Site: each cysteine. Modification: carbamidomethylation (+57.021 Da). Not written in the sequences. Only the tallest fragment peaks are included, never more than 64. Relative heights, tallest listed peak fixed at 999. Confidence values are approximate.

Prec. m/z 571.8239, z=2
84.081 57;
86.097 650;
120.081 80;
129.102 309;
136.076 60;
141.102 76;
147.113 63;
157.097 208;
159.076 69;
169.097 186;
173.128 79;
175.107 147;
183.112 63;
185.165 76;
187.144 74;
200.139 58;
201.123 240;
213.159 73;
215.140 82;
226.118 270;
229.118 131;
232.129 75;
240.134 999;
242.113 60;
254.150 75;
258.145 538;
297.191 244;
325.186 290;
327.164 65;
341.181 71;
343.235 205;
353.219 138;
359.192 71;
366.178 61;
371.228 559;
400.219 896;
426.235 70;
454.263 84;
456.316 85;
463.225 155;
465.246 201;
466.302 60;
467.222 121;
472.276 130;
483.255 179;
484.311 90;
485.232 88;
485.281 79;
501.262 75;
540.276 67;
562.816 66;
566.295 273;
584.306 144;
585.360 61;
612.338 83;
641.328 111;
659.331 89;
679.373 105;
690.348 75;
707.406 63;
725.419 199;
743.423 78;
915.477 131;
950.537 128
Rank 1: GTVIITGTPAGVG (prob. 0.99)
Mods: none | Monoisotopic mass: 1141.6343 Da | Precursor error: -0.9 ppm | Bond coverage: 9 of 12 | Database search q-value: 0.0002 | Source protein: Fumarylacetoacetase-like C-terminal domain-containing protein (SMACR_01852, A0A8S9A0D3) | Location: 245-257 | Taxon: Sordaria macrospora | Measured neutral mass: 1141.633 Da | Cleavage: one end was not made by the enzyme
Annotation:
  86.097 imm. L/I
  141.102 int(PA-CO)
  157.097 y(2)-H2O
  159.076 b(2)
  169.097 int(PA)
  173.128 int(TV-CO)
  175.107 y(2)
  183.112 int(TV-H2O)
  185.165 int(VI-CO)
  187.144 int(IT-CO)
  201.123 int(TV)
  213.159 int(VI)
  215.140 int(IT)
  226.118 int(PAG)
  232.129 y(3)
  240.134 b(3)-H2O
  258.145 b(3)
  325.186 int(PAGV)
  327.164 int(GTPA)
  343.235 a(4)
  353.219 b(4)-H2O
  371.228 b(4)
  400.219 y(5)
  456.316 a(5)
  466.302 b(5)-H2O
  483.255 y(6)-H2O
  484.311 b(5)
  501.262 y(6)
  540.276 y(7)-H2O
  562.816 prec-H2O++
  585.360 b(6)
  641.328 y(8)-H2O
  659.331 y(8)
  725.419 b(8)-H2O
  743.423 b(8)
  950.537 b(11)-H2O

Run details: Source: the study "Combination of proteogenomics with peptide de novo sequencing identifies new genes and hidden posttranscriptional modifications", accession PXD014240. Source species: Sordaria macrospora. The sample: strain: R19027 (wild type); genotype: wild type; genome: PRJNA391581; material: mycelium; time: 7 days; medium: BMM liquid medium; method: trypsin digestion, pH 8. The sample was digested using trypsin.